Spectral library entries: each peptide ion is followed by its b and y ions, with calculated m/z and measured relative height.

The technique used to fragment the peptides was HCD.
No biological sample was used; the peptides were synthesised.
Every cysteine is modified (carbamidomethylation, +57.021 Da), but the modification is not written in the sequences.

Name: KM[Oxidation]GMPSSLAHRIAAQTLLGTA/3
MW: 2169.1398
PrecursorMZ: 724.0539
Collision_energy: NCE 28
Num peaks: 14
191.103 32 y_2
248.124 14 y_3
361.208 6 y_4
464.200 6 b_4
561.252 5 b_5
663.344 8 b_12++
698.863 17 b_13++
734.382 12 b_14++
798.411 22 b_15++
848.935 67 b_16++
905.477 100 b_17++
962.019 50 b_18++
990.530 30 b_19++
1021.530 7 y_20++

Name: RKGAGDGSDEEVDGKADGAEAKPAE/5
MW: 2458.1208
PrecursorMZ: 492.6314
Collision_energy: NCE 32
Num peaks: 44
148.060 15 y_1
219.098 7 y_2
258.145 1 y_5++
285.203 2 b_2
293.159 8 b_6++
316.150 79 y_3
321.670 4 b_7++
325.149 1 b_10+++
342.225 1 b_3
358.185 1 y_7++
365.186 6 b_8++
413.262 4 b_4
422.699 100 b_9++
444.245 14 y_4
470.283 5 b_5
479.727 1 y_10++
487.220 60 b_10++
501.234 1 b_15+++
515.282 23 y_5
524.913 2 b_16+++
543.775 2 y_11++
551.742 50 b_11++
572.286 18 y_12++
585.310 13 b_6
601.276 5 b_12++
629.799 34 y_13++
642.332 5 b_7
644.325 15 y_6
658.789 5 b_13++
679.333 11 y_14++
687.300 3 b_14++
715.362 3 y_7
729.364 8 b_8
743.855 2 y_15++
751.348 2 b_15++
772.384 5 y_8
786.866 2 b_16++
844.380 16 b_17++
844.391 16 b_9
872.890 2 b_18++
887.411 5 y_9
958.448 7 y_10
973.433 6 b_10
1102.476 3 b_11

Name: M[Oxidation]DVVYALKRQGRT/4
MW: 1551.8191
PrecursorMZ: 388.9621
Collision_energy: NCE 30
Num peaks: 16
120.066 5 y_1
263.070 4 b_2
276.167 1 y_2
286.847 6 y_7+++
309.178 3 y_5++
310.526 7 y_8+++
362.138 10 b_3
364.881 23 y_9+++
373.225 57 y_6++
397.903 10 y_10+++
429.767 57 y_7++
461.247 2 y_4
465.286 100 y_8++
469.269 1 y_12+++
546.817 95 y_9++
596.352 38 y_10++

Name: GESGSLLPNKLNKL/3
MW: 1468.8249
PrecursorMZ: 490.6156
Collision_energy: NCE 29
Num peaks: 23
132.102 5 y_1
187.071 91 b_2
260.197 12 y_2
274.103 9 b_3
308.213 1 y_5++
331.125 1 b_4
365.235 1 y_6++
374.240 9 y_3
413.761 59 y_7++
418.157 1 b_5
470.303 29 y_8++
487.324 8 y_4
526.845 11 y_9++
531.241 1 b_6
570.361 14 y_10++
598.872 26 y_11++
615.419 5 y_5
642.388 79 y_12++
669.872 2 b_13++
729.462 6 y_6
826.515 100 y_7
939.599 14 y_8
1052.683 1 y_9

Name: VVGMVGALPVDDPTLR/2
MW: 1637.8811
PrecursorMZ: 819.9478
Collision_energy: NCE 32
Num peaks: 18
175.119 8 y_1
199.144 10 b_2
256.166 31 b_3
288.203 2 y_2
387.206 25 b_4
456.743 3 y_8++
486.303 62 y_4
601.330 17 y_5
614.333 6 b_7
716.357 3 y_6
727.417 3 b_8
815.426 2 y_7
912.479 100 y_8
1025.563 20 y_9
1096.600 10 y_10
1153.621 59 y_11
1252.690 20 y_12
1440.752 10 y_14

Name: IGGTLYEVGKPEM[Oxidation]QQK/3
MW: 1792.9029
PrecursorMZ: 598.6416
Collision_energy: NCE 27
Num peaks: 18
147.113 3 y_1
171.113 12 b_2
228.134 4 b_3
329.182 5 b_4
388.684 3 y_6++
481.242 3 y_8++
530.776 5 y_9++
550.265 1 y_4
595.298 6 y_10++
676.829 21 y_11++
733.371 13 y_12++
734.372 3 b_7
776.361 12 y_6
783.895 6 y_13++
812.406 32 y_14++
840.917 100 y_15++
961.477 6 y_8
1060.546 3 y_9